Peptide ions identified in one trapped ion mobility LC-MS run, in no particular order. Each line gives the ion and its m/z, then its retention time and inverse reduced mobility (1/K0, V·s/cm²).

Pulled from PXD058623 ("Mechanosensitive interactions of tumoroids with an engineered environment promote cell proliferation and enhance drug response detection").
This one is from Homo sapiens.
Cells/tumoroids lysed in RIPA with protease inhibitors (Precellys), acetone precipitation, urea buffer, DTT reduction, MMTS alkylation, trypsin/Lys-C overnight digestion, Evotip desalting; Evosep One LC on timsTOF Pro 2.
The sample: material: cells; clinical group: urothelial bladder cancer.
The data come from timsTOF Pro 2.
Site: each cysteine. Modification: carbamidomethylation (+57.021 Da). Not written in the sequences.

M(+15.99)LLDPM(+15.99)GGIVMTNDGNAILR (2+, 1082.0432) RT 35.2 min; 1/K0 = 1.173
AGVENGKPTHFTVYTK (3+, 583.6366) RT 13.0 min; 1/K0 = 0.820
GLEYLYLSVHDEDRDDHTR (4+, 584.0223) RT 26.7 min; 1/K0 = 0.824
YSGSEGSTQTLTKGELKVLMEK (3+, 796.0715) RT 26.2 min; 1/K0 = 1.029
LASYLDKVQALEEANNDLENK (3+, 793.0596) RT 32.4 min; 1/K0 = 1.027
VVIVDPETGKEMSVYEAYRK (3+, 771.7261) RT 26.4 min; 1/K0 = 1.002
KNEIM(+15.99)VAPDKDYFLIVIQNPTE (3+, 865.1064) RT 37.6 min; 1/K0 = 0.944
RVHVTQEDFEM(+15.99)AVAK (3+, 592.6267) RT 17.0 min; 1/K0 = 0.841
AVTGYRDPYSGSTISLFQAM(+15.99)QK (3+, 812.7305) RT 30.3 min; 1/K0 = 1.057
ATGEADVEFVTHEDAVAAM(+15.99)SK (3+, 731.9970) RT 23.7 min; 1/K0 = 0.965
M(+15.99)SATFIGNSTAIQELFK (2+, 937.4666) RT 40.5 min; 1/K0 = 1.115
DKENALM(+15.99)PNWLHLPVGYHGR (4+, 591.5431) RT 31.4 min; 1/K0 = 0.831
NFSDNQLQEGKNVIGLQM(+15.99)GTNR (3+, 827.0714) RT 24.8 min; 1/K0 = 1.020
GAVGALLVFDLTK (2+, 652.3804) RT 41.7 min; 1/K0 = 0.973
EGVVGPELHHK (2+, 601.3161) RT 8.9 min; 1/K0 = 0.880
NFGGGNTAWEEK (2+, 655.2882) RT 17.8 min; 1/K0 = 0.890
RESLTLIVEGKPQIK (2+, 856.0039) RT 22.9 min; 1/K0 = 1.070
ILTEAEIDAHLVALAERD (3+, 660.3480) RT 37.1 min; 1/K0 = 0.918
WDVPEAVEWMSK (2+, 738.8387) RT 39.2 min; 1/K0 = 0.961
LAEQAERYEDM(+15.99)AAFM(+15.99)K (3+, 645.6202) RT 18.0 min; 1/K0 = 0.860
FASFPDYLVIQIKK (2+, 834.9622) RT 36.8 min; 1/K0 = 1.111
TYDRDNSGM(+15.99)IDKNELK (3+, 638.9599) RT 9.6 min; 1/K0 = 0.845
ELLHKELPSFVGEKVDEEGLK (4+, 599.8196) RT 27.0 min; 1/K0 = 0.888
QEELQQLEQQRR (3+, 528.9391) RT 14.9 min; 1/K0 = 0.788
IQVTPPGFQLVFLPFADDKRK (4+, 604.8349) RT 41.5 min; 1/K0 = 0.855
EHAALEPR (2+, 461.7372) RT 7.1 min; 1/K0 = 0.789
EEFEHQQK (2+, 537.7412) RT 5.6 min; 1/K0 = 0.819
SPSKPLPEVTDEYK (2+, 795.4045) RT 16.7 min; 1/K0 = 1.008
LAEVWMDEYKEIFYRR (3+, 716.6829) RT 37.2 min; 1/K0 = 0.924
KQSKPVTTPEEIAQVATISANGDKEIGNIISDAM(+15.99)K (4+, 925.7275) RT 36.4 min; 1/K0 = 1.095
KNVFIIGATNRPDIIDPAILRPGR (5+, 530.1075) RT 33.2 min; 1/K0 = 0.857
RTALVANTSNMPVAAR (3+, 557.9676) RT 17.2 min; 1/K0 = 0.824
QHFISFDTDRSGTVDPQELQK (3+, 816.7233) RT 24.8 min; 1/K0 = 0.919
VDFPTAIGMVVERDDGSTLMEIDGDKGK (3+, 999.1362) RT 38.4 min; 1/K0 = 1.155
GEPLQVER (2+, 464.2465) RT 12.8 min; 1/K0 = 0.769
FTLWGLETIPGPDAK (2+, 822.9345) RT 40.9 min; 1/K0 = 1.036
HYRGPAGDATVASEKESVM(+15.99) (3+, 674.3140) RT 10.6 min; 1/K0 = 0.826
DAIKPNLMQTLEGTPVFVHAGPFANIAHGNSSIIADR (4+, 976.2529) RT 39.4 min; 1/K0 = 1.159
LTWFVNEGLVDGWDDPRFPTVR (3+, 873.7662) RT 41.7 min; 1/K0 = 0.977
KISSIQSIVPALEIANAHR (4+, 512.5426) RT 33.2 min; 1/K0 = 0.800
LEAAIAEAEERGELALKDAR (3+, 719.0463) RT 31.3 min; 1/K0 = 0.971
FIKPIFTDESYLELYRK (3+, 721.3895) RT 33.8 min; 1/K0 = 0.959
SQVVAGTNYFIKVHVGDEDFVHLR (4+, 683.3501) RT 32.7 min; 1/K0 = 0.907
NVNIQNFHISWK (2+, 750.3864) RT 31.9 min; 1/K0 = 0.995
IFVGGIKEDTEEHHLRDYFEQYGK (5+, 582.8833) RT 29.9 min; 1/K0 = 0.844
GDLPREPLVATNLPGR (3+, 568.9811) RT 25.8 min; 1/K0 = 0.812
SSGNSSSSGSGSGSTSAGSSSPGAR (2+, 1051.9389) RT 5.3 min; 1/K0 = 1.092
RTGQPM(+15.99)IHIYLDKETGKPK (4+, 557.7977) RT 15.0 min; 1/K0 = 0.815
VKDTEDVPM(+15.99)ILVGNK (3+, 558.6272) RT 23.9 min; 1/K0 = 0.808
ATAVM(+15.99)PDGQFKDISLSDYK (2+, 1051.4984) RT 27.2 min; 1/K0 = 1.168
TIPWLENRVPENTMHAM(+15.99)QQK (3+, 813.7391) RT 26.3 min; 1/K0 = 1.029
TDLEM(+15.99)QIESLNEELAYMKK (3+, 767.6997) RT 39.5 min; 1/K0 = 0.967
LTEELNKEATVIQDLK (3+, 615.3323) RT 29.1 min; 1/K0 = 0.876
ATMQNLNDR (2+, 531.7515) RT 9.8 min; 1/K0 = 0.821
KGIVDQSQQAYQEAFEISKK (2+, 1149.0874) RT 26.8 min; 1/K0 = 1.214
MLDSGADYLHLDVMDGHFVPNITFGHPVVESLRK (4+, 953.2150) RT 38.2 min; 1/K0 = 1.107
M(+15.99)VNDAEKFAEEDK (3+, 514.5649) RT 12.6 min; 1/K0 = 0.786
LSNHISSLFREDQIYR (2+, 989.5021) RT 26.9 min; 1/K0 = 1.159
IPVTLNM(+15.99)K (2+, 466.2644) RT 16.4 min; 1/K0 = 0.787
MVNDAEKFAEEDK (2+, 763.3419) RT 14.8 min; 1/K0 = 0.985
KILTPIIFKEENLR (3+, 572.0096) RT 28.4 min; 1/K0 = 0.872
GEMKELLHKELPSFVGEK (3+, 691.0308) RT 28.8 min; 1/K0 = 0.877
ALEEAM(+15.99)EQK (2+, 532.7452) RT 7.2 min; 1/K0 = 0.816